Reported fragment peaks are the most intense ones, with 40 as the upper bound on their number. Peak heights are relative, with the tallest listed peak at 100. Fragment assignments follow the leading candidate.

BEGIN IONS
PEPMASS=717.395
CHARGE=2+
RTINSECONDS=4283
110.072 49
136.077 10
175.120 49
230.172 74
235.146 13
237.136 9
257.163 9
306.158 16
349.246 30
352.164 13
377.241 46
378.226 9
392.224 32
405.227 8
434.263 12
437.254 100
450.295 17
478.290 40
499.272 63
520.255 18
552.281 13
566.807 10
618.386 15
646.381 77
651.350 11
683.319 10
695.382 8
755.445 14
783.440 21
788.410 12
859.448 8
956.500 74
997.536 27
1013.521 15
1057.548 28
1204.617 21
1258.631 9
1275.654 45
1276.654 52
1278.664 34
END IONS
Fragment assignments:
imm. H: 110.07
imm. Y: 136.08
y(1): 175.12
intact tag: 230.17
internal HV: 237.14
y(2)-NH3: 257.16
internal PAH: 306.16
a(1): 349.25
internal HVD: 352.16
b(1): 377.24
b(5) 2+: 392.22
internal PAHV: 405.23
y(3): 437.25
a(2): 450.30
b(2): 478.29
b(7) 2+: 499.27
internal PAHVD: 520.26
y(4): 552.28
a(4): 618.39
b(4): 646.38
y(5): 651.35
internal PAHVDY: 683.32
a(5): 755.45
b(5): 783.44
y(6): 788.41
y(7): 859.45
y(8): 956.50
b(7): 997.54
y(9): 1057.55
Candidates, best first:
1. (+229.16)-FTPAHVDYVR [99%]
Molecular formula: C64[13C]4H101N16[15N]O17 | Share of listed intensity explained: 80% | Cleavages seen: 8 of 9 | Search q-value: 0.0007 | Species: Desulfitobacterium hafniense | Observed mass: 1432.775 Da

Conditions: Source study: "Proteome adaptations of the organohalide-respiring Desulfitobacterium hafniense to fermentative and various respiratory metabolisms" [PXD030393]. The sample analysed here came from Desulfitobacterium hafniense DCB-2. The sample: strain: DCB-2; material: cells; extract: OFF-Gel peptide fraction; fraction: 10. Digestion was done with trypsin. Setup: Orbitrap Fusion Lumos, HCD.